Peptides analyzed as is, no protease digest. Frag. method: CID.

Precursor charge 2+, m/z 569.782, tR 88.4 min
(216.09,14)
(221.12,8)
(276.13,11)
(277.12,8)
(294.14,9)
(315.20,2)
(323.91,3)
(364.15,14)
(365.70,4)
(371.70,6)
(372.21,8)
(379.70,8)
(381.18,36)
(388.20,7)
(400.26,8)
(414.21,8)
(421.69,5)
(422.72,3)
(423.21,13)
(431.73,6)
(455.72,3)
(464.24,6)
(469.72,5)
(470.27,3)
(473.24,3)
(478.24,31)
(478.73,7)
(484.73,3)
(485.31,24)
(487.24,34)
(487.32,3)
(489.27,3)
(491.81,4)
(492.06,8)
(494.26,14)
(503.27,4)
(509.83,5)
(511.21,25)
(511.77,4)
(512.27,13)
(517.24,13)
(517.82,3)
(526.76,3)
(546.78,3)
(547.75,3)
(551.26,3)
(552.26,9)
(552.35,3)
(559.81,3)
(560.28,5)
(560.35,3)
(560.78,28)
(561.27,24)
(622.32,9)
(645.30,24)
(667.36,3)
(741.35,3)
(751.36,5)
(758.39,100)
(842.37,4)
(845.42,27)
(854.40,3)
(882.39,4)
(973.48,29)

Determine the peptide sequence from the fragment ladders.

Precursor record: m/z 569.782 | charge 2+ | neutral mass 1137.549 Da.

y ions, from the C-terminus, starting at water plus a proton (19.018):
y2 294.14: +275.12 = maybe F + Q, or K + M(+15.99); order not shown
y3 381.18: +87.04 = S
y4 494.26: +113.08 = L/I
y5 622.32: +128.06 = Q
y6 751.36: +129.04 = E
Going from the last y ion to the whole peptide (MH+): 387.20 = an unread stretch

The b ladder begins at 1.007 (a proton) and is read from the N-terminus:
b? 388.20: +387.19 = an unread stretch
b? 517.24: +129.04 = E
b? 645.30: +128.06 = Q
b? 758.39: +113.09 = L/I
b? 845.42: +87.03 = S
b? 973.48: +128.06 = Q
Delta mass, final b ion to full peptide (MH+ minus water): 147.07 = F

So far the sequence reads (387.19 Da)EQLSQF, with masses in place of the unread parts. Read L as L or I.

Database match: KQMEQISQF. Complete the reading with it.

KQM weighs 387.194, for the gap of 387.19.
Its calculated mass is 1137.549 Da, and the precursor gives 1137.549.

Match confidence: secure
Fragment annotation:
276.13	y2-H2O
277.12	y2-NH3
294.14	y2
364.15	y3-NH3
379.70	b6 2+
381.18	y3
388.20	b3
414.21	b7-H2O 2+
423.21	b7 2+
478.24	b8-H2O 2+
478.73	b8-NH3 2+
487.24	b8 2+
494.26	y4
517.24	b4
560.78	p-H2O 2+
561.27	p-NH3 2+
622.32	y5
645.30	b5
741.35	b6-NH3
751.36	y6
758.39	b6
845.42	b7
973.48	b8